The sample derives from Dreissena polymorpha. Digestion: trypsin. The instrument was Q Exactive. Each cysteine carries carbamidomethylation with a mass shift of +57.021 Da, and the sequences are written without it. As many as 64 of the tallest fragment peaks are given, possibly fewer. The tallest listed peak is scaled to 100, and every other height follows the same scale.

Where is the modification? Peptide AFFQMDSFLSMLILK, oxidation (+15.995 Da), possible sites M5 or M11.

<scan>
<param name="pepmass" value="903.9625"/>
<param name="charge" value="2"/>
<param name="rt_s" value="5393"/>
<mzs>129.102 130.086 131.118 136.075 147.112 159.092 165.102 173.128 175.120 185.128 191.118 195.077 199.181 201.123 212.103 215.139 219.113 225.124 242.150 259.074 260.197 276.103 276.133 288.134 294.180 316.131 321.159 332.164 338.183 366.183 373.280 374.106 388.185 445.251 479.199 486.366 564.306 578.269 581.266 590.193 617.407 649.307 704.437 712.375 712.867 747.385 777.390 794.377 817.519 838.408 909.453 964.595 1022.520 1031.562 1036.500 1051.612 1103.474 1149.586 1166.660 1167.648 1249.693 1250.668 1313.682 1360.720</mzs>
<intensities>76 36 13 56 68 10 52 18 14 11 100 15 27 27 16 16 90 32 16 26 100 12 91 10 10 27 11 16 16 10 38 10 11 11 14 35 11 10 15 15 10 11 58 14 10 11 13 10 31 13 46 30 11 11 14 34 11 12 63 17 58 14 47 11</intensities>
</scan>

Site = M5; peptide = AFFQM[Oxidation]DSFLSMLILK. It is M5, and not M11, that fits y6 at 704.437, y9 at 1051.612 and y10 at 1166.660.

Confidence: 99%
Labelled peaks: y1 at 147.11 | y2 at 260.20 | y3 at 373.28 | y4 at 486.37 | y5 at 617.41 | y6 at 704.44 | y7 at 817.52 | y8 at 964.60 | y9 at 1051.61 | y10 at 1166.66 | y11 at 1313.68 | b2 at 219.11 | b3 at 366.18 | b9 at 1103.47 | y1-H2O at 129.10 | y1-NH3 at 130.09 | y11-CH4SO at 1249.69 | y12-H2O++ at 712.38 | y12-NH3++ at 712.87 | a2 at 191.12 | a3 at 338.18 | internal LS-CO at 173.13 | internal LS at 201.12 | internal QM[Oxidation] at 276.10 | internal FQ at 276.13 | internal LSM at 332.16 | internal LSML at 445.25